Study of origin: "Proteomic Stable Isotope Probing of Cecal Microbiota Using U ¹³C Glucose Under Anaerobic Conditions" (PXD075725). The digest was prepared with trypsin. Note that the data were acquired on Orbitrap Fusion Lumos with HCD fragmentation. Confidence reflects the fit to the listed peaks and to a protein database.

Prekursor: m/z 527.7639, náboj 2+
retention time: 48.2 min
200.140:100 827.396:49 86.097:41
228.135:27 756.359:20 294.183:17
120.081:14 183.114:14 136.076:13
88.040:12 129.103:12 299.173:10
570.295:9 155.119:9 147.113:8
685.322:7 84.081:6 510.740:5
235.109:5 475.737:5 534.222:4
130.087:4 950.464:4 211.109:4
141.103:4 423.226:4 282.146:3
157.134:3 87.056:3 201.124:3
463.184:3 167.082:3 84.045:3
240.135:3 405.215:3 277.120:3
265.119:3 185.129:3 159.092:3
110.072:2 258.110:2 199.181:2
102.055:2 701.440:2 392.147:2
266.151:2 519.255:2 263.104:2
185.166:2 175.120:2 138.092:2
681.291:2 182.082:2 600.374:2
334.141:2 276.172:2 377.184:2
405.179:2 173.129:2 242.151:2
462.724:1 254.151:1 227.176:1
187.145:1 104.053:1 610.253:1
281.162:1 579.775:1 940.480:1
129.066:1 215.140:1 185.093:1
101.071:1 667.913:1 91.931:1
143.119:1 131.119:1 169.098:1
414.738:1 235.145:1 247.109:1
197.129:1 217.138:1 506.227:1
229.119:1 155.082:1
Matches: {"NLAADFEFK": "near certain, 99%"}
Modified residues: none; Elemental formula: C49H71N11O15; Calculated mass: 1053.5131 Da; Precursor error: +0.1 ppm; Cleavages seen: 8 of 8
Fragment assignments:
| m/z | ion |
|---|---|
| 84.05 | imm. E-H2O |
| 84.08 | imm. K-NH3 |
| 86.10 | imm. L/I |
| 87.06 | a1 |
| 88.04 | imm. D |
| 102.06 | imm. E |
| 120.08 | imm. F |
| 129.10 | y1-H2O |
| 130.09 | y1-NH3 |
| 147.11 | y1 |
| 157.13 | internal LA-CO |
| 185.13 | internal LA |
| 200.14 | a2 |
| 211.11 | b2-NH3 |
| 228.14 | b2 |
| 235.11 | internal DF-CO |
| 258.11 | internal AAD |
| 263.10 | internal DF |
| 276.17 | y2-H2O |
| 277.12 | internal FE |
| 281.16 | b3-H2O |
| 282.15 | b3-NH3 |
| 294.18 | y2 |
| 299.17 | b3 |
| 334.14 | internal ADF |
| 392.15 | internal DFE |
| 405.18 | internal AADF |
| 405.22 | y3-H2O |
| 423.23 | y3 |
| 463.18 | internal ADFE |
| 519.26 | precursor-NH3²⁺ |
| 570.30 | y4 |
| 685.32 | y5 |
| 756.36 | y6 |
| 827.40 | y7 |
| 940.48 | y8 |